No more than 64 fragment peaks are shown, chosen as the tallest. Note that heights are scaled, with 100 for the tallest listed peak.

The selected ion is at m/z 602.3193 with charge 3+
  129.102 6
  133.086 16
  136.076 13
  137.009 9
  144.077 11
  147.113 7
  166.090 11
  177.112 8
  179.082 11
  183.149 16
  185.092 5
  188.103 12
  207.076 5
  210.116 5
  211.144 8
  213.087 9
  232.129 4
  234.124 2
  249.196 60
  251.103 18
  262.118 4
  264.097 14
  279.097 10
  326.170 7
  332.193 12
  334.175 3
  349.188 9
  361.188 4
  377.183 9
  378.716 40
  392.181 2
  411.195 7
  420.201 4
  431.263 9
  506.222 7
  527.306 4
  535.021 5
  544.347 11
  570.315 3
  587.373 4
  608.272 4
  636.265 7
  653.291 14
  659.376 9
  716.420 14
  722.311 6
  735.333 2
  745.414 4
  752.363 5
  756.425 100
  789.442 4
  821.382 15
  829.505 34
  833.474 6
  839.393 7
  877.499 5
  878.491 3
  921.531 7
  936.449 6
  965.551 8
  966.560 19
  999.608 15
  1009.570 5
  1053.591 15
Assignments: 147.113 y1 +K; 332.193 y3 +GQ; 431.263 y4 +V; 544.347 y5 +I; 659.376 y6 +D; 756.425 y7 +P; 378.716 y7(2+); 966.560 y9 +PL; 1053.591 y10 +S; 527.306 y10(2+); 279.097 b2 +N[+0.9840]Y; 392.181 b3 +L; 506.222 b4 +N; 653.291 b5 +F; 752.363 b6 +V; 839.393 b7 +S; 936.449 b8 +P; 129.102 y1-18; 636.265 b5-17; 735.333 b6-17; 821.382 b7-18; 251.103 a2; 183.149 int(PL-28); 185.092 int(SP); 211.144 int(PL); 213.087 int(PD); 234.124 int(NF-28); 262.118 int(NF); 326.170 int(LPD); 334.175 int(FVS); 361.188 int(NFV); 136.076 Imm-Y
Likeliest peptide: N[+0.9840]YLNFVSPLPDIVGQK (0.99)
Modified residues: deamidation on N1 | Chemical formula: C84H129N19O25 | Share of listed intensity explained: 55% | Organism: Homo sapiens | Measured neutral mass: 1803.936 Da

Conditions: organism=Homo sapiens. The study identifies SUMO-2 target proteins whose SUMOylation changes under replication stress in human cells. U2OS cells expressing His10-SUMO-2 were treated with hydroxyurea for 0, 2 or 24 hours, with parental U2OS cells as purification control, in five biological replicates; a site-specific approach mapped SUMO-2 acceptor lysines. Sample conditions: strain: U2OS; extract: His10-SUMO-2 conjugate purification (denaturing). Protein digestion was performed with trypsin. The experiment used HCD for fragmentation.